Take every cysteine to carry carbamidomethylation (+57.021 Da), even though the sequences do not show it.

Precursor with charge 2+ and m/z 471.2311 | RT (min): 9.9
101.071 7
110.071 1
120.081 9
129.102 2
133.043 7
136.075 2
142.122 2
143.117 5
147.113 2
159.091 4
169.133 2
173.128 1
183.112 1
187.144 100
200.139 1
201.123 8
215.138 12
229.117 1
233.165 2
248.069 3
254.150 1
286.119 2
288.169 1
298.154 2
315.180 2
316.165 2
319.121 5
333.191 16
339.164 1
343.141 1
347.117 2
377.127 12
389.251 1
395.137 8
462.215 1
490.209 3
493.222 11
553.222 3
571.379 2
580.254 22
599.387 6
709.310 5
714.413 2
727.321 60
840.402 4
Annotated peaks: y1 +K (147.113); y2 +W (333.191); y3 +C (493.222); y4 +S (580.254); y5 +F (727.321); y6 +L (840.402); b2 +TL (215.138); y1-H2O (129.102); y2-H2O (315.180); y2-NH3 (316.165); y5-H2O (709.310); a2 (187.144); int SC (248.069); int CW-CO (319.121); int CW (347.117); int FSC-H2O (377.127); int FSC (395.137); imm F (120.081); imm C(cam) (133.043); imm W (159.091)
What it could be: {"TLFSCWK": 0.99}
Modified residues: only the fixed ones; Calculated mass: 940.4477 Da; Error: -0.0 ppm; Explained intensity: 83%; Bond coverage: 6 of 6; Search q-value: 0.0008; Precursor neutral mass: 940.448 Da; Order not fixed by the main ion series: none

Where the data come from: Protease for the digest: trypsin. The measurements were made on Orbitrap Fusion Lumos.